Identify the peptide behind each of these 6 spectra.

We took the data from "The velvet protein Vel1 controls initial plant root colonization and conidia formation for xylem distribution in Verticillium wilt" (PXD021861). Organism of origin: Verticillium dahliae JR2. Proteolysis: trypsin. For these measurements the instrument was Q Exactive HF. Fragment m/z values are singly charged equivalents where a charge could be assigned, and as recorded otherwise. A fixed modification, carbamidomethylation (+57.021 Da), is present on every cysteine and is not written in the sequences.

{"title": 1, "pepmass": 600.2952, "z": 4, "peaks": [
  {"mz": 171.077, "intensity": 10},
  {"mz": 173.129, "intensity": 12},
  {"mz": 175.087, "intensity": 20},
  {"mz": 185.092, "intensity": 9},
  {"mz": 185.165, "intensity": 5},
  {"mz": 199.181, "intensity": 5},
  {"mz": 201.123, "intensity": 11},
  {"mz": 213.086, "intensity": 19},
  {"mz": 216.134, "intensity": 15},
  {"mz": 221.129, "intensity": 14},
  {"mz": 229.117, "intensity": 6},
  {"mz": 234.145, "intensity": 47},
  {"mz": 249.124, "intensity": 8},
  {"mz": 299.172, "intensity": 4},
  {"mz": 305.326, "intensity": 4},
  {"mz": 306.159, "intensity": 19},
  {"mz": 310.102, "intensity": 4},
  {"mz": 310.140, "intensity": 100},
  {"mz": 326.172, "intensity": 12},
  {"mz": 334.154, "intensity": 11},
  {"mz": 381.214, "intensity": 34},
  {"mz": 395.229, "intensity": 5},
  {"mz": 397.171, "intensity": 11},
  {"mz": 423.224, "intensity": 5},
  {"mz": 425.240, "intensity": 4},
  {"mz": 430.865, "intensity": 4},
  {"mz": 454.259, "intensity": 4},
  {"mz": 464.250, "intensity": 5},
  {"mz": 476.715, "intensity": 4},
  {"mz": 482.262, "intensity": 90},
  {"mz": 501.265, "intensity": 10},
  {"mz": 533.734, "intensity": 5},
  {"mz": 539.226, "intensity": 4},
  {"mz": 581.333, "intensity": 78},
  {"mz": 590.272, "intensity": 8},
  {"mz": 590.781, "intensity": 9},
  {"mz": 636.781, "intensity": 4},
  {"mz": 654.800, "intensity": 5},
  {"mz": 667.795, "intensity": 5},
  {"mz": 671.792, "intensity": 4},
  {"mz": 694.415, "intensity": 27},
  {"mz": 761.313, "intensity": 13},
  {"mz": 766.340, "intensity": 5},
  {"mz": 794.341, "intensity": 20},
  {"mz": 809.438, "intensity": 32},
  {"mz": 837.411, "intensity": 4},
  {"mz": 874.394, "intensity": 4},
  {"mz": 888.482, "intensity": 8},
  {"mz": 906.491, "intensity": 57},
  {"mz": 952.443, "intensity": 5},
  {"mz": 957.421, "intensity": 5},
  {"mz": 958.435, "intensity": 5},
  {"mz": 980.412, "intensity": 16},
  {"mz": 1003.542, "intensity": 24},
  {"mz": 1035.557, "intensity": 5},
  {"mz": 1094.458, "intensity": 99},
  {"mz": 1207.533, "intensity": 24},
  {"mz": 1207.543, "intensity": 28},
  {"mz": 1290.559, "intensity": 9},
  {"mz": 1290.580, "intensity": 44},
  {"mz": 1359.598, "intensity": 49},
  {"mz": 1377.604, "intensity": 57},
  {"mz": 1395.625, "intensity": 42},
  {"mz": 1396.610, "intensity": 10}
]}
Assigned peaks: {"234.145": "y2 +SK", "381.214": "y3 +F", "482.262": "y4 +T", "581.333": "y5 +V", "694.415": "y6 +I", "809.438": "y7 +D", "906.491": "y8 +P", "1003.542": "y9 +P", "334.154": "b2 +FW", "794.341": "b6", "980.412": "b7 +W", "1094.458": "b8 +N", "1207.543": "b9 +L", "654.800": "b10++ +T", "1395.625": "b11 +S", "216.134": "y2-H2O", "464.250": "y4-H2O", "888.482": "y8-H2O", "539.226": "b8-NH3++", "1290.580": "b10-H2O", "1377.604": "b11-H2O", "306.159": "a2", "766.340": "a6", "173.129": "int(VT-CO)", "185.092": "int(SP)", "201.123": "int(VT)", "213.086": "int(PD)", "221.129": "int(TF-CO)", "229.117": "int(DI)", "249.124": "int(TF)", "310.140": "int(PPD)", "326.172": "int(PDI)", "397.171": "int(SPPD)", "423.224": "int(PPDI)", "425.240": "int(PDIV)"}
Peptide matches:
#1 FWGHEHWNLTSPPDIVTFSK (very strong, 99%)
Protein's organism: Verticillium dahliae

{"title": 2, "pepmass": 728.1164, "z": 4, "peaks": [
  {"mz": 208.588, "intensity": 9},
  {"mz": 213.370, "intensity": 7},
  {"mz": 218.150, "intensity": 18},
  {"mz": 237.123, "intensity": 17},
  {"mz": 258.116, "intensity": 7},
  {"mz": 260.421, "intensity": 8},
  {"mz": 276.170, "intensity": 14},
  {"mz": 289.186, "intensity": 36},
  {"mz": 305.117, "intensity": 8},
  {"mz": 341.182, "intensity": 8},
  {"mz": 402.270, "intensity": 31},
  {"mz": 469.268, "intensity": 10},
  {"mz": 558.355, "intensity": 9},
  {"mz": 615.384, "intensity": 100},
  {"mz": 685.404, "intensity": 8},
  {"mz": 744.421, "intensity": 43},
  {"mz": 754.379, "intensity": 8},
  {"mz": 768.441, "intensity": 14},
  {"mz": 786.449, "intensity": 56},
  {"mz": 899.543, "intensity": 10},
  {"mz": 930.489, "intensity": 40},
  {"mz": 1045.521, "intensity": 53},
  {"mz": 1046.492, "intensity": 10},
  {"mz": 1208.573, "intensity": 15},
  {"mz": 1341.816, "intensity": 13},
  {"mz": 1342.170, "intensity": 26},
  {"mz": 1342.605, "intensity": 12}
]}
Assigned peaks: {"218.150": "y2 +AK", "289.186": "y3 +A", "402.270": "y4 +L", "558.355": "y6 +GV", "615.384": "y7 +G", "744.421": "y8 +E", "930.489": "y10 +GE", "1045.521": "y11 +D", "1208.573": "y12 +Y", "685.404": "b7", "786.449": "b8 +T", "899.543": "b9 +I", "768.441": "b8-H2O", "276.170": "int(FK)", "341.182": "int(PAAT)"}
Peptide matches:
#1 VAFKPAATIGQDQTTATYDGEEGGVLAAK (strong, 90%)
Protein's organism: Verticillium dahliae

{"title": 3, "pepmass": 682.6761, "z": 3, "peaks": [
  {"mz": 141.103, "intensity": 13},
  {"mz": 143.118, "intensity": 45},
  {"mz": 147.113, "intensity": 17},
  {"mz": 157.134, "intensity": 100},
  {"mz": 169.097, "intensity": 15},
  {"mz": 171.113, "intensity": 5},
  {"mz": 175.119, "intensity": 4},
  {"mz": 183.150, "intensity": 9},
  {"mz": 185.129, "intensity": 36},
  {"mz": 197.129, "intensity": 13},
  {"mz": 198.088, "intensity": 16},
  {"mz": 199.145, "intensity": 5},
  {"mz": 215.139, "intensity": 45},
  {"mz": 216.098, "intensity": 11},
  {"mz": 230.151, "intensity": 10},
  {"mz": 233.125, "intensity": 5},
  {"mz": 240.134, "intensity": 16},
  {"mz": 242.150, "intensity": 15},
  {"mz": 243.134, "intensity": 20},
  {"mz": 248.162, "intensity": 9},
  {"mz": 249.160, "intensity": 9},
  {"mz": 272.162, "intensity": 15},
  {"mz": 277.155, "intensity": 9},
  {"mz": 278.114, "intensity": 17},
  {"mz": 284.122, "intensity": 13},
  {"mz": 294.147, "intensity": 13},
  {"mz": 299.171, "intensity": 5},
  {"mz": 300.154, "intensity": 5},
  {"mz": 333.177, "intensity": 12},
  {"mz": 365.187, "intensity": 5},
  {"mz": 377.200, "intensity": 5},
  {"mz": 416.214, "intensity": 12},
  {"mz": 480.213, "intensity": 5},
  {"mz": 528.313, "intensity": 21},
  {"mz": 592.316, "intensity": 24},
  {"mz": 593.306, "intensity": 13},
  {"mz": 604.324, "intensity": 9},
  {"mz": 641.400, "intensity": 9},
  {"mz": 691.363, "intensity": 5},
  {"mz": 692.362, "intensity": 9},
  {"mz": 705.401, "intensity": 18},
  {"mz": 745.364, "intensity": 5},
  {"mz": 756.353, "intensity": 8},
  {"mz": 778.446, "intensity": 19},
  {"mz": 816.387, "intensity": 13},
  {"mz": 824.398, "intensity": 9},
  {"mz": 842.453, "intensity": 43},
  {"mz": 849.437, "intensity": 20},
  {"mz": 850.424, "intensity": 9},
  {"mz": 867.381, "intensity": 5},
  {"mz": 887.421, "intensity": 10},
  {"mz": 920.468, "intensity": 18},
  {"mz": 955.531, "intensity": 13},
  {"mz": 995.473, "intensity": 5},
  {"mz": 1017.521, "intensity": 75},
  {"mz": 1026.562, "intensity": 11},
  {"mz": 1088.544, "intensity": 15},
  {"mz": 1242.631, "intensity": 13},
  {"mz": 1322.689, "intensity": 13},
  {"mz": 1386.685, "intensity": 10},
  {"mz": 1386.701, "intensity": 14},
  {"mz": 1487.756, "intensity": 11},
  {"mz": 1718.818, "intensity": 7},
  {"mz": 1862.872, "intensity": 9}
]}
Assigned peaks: {"147.113": "y1 +K", "248.162": "y2 +T", "377.200": "y3 +E", "604.324": "y6 +GAV", "691.363": "y7 +S", "849.437": "y9 +AS", "920.468": "y10 +A", "1017.521": "y11 +P", "1088.544": "y12 +A", "185.129": "b2 +IA", "299.171": "b3 +N", "745.364": "b7", "816.387": "b8 +A", "887.421": "b9 +A", "230.151": "y2-H2O", "416.214": "y9-H2O++", "157.134": "a2", "198.088": "int(SGA-H2O)", "216.098": "int(SGA)", "240.134": "int(AAP)", "284.122": "int(PDA)", "300.154": "int(AVE)"}
Peptide matches:
#1 IANPDAYAAAAPAASSGAVETK (very strong, 99%)
Protein's organism: Verticillium dahliae

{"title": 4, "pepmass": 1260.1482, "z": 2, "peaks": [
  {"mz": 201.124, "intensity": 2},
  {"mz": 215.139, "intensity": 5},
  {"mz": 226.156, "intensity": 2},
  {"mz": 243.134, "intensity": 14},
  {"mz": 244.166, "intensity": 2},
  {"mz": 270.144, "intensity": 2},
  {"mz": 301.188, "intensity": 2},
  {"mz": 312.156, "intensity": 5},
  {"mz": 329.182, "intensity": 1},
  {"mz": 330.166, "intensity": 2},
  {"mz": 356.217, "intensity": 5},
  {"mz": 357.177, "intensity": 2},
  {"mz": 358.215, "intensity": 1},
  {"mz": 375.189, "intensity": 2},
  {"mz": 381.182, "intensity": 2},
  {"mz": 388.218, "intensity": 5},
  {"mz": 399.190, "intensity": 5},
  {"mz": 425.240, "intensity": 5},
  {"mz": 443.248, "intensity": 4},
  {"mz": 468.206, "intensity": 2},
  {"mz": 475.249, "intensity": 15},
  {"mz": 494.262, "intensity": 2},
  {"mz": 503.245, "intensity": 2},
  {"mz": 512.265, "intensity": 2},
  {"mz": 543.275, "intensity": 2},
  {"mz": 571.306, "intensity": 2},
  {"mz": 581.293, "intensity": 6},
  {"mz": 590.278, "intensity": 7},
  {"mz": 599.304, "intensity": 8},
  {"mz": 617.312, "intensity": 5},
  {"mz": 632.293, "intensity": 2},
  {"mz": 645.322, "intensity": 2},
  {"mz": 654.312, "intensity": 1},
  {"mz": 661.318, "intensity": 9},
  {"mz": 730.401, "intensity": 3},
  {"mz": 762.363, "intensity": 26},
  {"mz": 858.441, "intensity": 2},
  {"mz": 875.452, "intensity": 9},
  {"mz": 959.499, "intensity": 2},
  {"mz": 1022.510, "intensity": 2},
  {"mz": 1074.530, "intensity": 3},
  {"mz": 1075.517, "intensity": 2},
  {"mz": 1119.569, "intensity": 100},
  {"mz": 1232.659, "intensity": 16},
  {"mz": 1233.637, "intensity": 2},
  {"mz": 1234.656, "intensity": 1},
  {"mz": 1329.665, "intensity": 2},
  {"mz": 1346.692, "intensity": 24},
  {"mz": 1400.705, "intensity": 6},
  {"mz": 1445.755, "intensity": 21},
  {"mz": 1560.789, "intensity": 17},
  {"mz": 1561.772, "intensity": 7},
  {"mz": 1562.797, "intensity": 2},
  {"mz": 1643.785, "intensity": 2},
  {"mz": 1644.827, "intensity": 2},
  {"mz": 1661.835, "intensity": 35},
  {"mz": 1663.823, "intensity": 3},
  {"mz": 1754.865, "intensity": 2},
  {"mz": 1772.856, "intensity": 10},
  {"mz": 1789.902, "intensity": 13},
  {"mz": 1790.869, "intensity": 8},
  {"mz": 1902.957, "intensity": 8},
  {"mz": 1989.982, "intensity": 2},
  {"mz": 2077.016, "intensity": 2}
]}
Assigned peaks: {"244.166": "y2 +PK", "301.188": "y3 +G", "388.218": "y4 +S", "475.249": "y5 +S", "590.278": "y6 +D", "661.318": "y7 +A", "762.363": "y8 +T", "875.452": "y9 +I", "1022.510": "y10 +F", "1119.569": "y11 +P", "1232.659": "y12 +L", "1346.692": "y13 +N", "1445.755": "y14 +V", "1560.789": "y15 +D", "1661.835": "y16 +T", "1789.902": "y17 +Q", "1902.957": "y18 +L", "1989.982": "y19 +S", "2077.016": "y20 +S", "243.134": "b2 +IE", "356.217": "b3 +L", "443.248": "b4 +S", "617.312": "b6 +SS", "730.401": "b7 +L", "858.441": "b8 +Q", "959.499": "b9 +T", "1074.530": "b10 +D", "1400.705": "b13 +VNL", "1644.827": "b15 +PF", "226.156": "y2-H2O", "1329.665": "y13-NH3", "1772.856": "y17-NH3", "425.240": "b4-H2O", "512.265": "b5-H2O", "599.304": "b6-H2O", "215.139": "a2", "201.124": "int(LS)", "312.156": "int(ELS-H2O)", "329.182": "int(SLQ)", "330.166": "int(ELS)", "358.215": "int(LPF)", "375.189": "int(LSSS)", "645.322": "int(PFITAD)"}
Peptide matches:
#1 IELSSSLQTDVNLPFITADSSGPK (very strong, 99%)
Protein's organism: Verticillium dahliae

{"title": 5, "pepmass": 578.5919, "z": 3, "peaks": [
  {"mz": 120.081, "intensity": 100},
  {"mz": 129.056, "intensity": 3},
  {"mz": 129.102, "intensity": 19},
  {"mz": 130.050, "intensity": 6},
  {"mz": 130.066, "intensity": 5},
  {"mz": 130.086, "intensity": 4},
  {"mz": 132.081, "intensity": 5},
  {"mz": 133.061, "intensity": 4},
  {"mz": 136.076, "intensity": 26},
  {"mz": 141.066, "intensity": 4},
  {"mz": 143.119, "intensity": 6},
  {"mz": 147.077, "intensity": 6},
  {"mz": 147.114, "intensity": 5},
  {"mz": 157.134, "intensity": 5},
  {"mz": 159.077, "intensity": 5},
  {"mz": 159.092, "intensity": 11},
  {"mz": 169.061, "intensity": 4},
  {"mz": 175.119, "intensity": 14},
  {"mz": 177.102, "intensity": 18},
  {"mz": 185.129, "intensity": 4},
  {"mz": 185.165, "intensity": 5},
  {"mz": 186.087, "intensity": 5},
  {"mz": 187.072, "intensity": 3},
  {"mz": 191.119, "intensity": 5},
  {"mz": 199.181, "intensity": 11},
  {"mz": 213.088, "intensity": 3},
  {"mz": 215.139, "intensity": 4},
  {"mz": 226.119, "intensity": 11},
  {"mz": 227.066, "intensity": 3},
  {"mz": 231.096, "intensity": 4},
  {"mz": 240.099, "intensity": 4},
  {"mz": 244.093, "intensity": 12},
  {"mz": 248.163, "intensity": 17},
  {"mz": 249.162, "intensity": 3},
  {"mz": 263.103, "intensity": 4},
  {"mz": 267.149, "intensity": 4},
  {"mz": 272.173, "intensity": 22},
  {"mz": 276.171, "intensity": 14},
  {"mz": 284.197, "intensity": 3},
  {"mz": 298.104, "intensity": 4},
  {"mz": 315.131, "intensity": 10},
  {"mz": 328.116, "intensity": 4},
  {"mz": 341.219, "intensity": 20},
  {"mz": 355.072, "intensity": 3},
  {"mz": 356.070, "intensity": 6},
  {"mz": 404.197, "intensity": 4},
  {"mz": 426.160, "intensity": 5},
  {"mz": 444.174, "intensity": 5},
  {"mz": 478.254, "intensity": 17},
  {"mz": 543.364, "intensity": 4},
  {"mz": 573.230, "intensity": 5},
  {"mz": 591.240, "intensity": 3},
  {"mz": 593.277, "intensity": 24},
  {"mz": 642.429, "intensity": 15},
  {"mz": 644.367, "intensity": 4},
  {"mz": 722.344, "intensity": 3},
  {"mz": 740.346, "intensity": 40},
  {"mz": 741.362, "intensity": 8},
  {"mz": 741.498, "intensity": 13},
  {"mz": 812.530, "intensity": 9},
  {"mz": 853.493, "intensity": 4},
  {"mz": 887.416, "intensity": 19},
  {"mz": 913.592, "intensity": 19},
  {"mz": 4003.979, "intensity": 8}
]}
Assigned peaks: {"147.114": "y1 +K", "248.163": "y2 +T", "478.254": "y4 +TE", "593.277": "y5 +D", "740.346": "y6 +F", "887.416": "y7 +F", "187.072": "b2 +EG", "444.174": "b4 +EQ", "591.240": "b5 +F", "129.102": "y1-H2O", "130.086": "y1-NH3", "722.344": "y6-H2O", "169.061": "b2-H2O", "298.104": "b3-H2O", "426.160": "b4-H2O", "573.230": "b5-H2O", "159.077": "a2", "186.087": "int(AN)", "213.088": "int(TE-H2O)", "231.096": "int(TE)", "263.103": "int(FD)", "315.131": "int(GEQ)", "120.081": "immonium F"}
Peptide matches:
#1 EGEQFANAFFDTETK (very strong, 99%)

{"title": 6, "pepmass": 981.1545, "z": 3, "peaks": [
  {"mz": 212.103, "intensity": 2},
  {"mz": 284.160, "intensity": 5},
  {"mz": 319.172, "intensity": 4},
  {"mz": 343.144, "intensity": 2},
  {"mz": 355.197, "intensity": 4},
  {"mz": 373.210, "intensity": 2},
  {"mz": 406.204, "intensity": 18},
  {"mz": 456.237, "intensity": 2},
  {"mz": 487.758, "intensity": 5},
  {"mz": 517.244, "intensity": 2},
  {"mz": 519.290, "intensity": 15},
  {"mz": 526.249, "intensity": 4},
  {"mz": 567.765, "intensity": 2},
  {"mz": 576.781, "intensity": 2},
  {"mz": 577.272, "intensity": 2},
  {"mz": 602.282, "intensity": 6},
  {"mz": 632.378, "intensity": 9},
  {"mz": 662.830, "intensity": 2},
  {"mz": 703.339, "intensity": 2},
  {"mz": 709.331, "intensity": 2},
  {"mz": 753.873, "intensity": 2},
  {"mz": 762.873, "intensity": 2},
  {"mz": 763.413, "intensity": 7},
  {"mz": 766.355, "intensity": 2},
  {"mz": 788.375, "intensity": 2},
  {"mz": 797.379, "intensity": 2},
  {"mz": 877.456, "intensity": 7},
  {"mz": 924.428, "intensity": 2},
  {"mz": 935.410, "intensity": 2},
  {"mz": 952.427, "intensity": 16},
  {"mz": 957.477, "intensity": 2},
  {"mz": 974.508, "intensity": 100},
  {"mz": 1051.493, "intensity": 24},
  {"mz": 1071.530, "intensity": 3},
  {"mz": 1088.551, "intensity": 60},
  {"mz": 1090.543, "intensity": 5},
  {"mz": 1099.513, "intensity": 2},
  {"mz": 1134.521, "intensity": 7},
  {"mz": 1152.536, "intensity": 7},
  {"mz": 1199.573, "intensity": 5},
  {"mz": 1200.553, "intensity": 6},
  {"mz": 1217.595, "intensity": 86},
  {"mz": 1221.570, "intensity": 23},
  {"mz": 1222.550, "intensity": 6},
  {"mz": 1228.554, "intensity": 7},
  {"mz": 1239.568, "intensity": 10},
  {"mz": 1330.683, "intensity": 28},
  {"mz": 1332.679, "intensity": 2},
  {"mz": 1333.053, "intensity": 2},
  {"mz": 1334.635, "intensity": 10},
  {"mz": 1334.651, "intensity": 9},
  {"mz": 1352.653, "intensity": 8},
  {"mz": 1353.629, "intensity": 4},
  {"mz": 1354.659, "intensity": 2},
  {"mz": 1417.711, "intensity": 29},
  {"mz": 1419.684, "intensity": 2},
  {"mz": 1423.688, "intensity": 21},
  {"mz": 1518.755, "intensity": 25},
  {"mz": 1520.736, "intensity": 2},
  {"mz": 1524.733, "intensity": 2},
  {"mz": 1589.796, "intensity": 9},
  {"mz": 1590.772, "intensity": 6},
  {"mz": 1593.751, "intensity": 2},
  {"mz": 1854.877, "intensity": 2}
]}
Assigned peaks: {"319.172": "y3 +GSR", "406.204": "y4 +S", "519.290": "y5 +L", "632.378": "y6 +L", "763.413": "y7 +M", "877.456": "y8 +N", "974.508": "y9 +P", "487.758": "y9++", "1088.551": "y10 +N", "1217.595": "y11 +E", "1330.683": "y12 +I", "1417.711": "y13 +S", "1518.755": "y14 +T", "1589.796": "y15 +A", "709.331": "b7", "766.355": "b8 +G", "952.427": "b9 +W", "1051.493": "b10 +V", "526.249": "b10++", "1152.536": "b11 +T", "576.781": "b11++", "1239.568": "b12 +S", "1352.653": "b13 +L", "1423.688": "b14 +A", "1524.733": "b15 +T", "762.873": "b15++", "373.210": "y7-H2O++", "957.477": "y9-NH3", "1071.530": "y10-NH3", "1199.573": "y11-H2O", "1200.553": "y11-NH3", "577.272": "b6-H2O", "935.410": "b9-NH3", "517.244": "b10-H2O++", "1134.521": "b11-H2O", "567.765": "b11-H2O++", "1221.570": "b12-H2O", "1222.550": "b12-NH3", "1334.651": "b13-H2O", "703.339": "b14-H2O++", "753.873": "b15-H2O++", "1593.751": "b16-H2O", "797.379": "b16-H2O++", "924.428": "a9", "212.103": "int(NP)", "343.144": "int(PNM)"}
Peptide matches:
#1 GTLEGHNGWVTSLATSIENPNMLLSGSR (very strong, 99%)
Protein's organism: Verticillium dahliae